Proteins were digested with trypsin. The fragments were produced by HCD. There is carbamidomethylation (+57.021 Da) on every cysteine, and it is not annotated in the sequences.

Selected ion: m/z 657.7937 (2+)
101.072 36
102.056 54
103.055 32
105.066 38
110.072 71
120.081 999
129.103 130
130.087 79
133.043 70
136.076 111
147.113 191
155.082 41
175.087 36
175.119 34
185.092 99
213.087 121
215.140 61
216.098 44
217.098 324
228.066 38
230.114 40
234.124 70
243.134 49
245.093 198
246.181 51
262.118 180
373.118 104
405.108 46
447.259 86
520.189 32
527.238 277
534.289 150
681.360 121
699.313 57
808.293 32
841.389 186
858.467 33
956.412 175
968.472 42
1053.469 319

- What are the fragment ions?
  * 147.11 = y1
* 246.18 = y2
* 447.26 = y4
* 534.29 = y5
* 681.36 = y6
* 841.39 = y7
* 956.41 = y8
* 1053.47 = y9
* 527.24 = y9++
* 262.12 = b2
* 129.10 = y1-H2O
* 130.09 = y1-NH3
* 245.09 = b2-NH3
* 234.12 = a2
* 185.09 = PD-CO internal
* 213.09 = PD internal
* 373.12 = PDC internal
* 520.19 = PDCF internal
* 120.08 = F immonium
* 133.04 = C(cam) immonium

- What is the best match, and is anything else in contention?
  FNPDCFSSNVK (0.99)

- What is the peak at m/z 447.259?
  Peak m/z 447.259 -> y4: the last 4 residues (SNVK), charge 1+.